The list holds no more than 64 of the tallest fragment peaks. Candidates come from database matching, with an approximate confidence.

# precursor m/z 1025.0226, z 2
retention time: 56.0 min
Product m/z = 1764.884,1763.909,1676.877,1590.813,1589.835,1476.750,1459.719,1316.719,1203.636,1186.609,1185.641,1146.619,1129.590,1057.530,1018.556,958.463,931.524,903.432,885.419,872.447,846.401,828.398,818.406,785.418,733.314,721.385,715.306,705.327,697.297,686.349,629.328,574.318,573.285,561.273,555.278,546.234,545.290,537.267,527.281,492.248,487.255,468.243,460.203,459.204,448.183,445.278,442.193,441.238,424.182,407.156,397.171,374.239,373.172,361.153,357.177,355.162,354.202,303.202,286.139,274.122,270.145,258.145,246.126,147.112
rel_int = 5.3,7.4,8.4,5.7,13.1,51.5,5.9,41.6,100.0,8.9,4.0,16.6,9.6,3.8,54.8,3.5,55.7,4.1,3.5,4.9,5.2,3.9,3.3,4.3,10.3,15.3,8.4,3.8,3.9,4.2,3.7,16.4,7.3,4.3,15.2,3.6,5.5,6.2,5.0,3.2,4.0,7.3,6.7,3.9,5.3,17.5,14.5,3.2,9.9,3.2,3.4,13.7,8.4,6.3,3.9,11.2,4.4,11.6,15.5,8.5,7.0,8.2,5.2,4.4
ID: DGISSLC[Carbamidomethyl]LGQSPLFEAAGVK, confident
Modified residues: carbamidomethylation on C7; Chemical formula: C89H145N23O30S; Monoisotopic mass: 2048.0248 Da; Share of listed intensity explained: 86%; Bond coverage: 15 of 19; Protein: LUD domain-containing protein (HMP0721_2472, E6MKD6); Location: 40-59; Protein's organism: Pseudoramibacter alactolyticus; Precursor neutral mass: 2048.031 Da; Residues whose order the peaks leave open: D1-I3, P12-L13, G18-V19
Peak assignments:
y1 147.112
y3 303.202
y4 374.239
y5 445.278
y6 574.318
y7 721.385
y9 931.524
y10 1018.556
y11 1146.619
y12 1203.636
y13 1316.719
y14 1476.750
y15 1589.835
y16 1676.877
y17 1763.909
b3 286.139
b4 373.172
b5 460.203
b6 573.285
b7 733.314
b8 846.401
b9 903.432
y11-17 1129.590
y12-17 1186.609
y14-17 1459.719
b4-18 355.162
b5-18 442.193
b6-18 555.278
b7-18 715.306
b8-18 828.398
b9-18 885.419
a3 258.145
a6 545.290
a7 705.327
a8 818.406
LC[Carbamidomethyl]-28 internal 246.126
LC[Carbamidomethyl] internal 274.122
SLC[Carbamidomethyl] internal 361.153
SSLC[Carbamidomethyl] internal 448.183
C[Carbamidomethyl]LGQ internal 459.204
PLFE internal 487.255
PLFEAA internal 629.328

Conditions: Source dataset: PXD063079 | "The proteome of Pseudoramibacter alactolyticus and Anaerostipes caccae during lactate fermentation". Organisms in this study: Anaerostipes caccae and Pseudoramibacter alactolyticus. Conditions of this sample: material: cells; time: mid-exponential phase. The enzyme used for digestion was trypsin. Spectra were acquired by HCD fragmentation; the instrument was Q Exactive.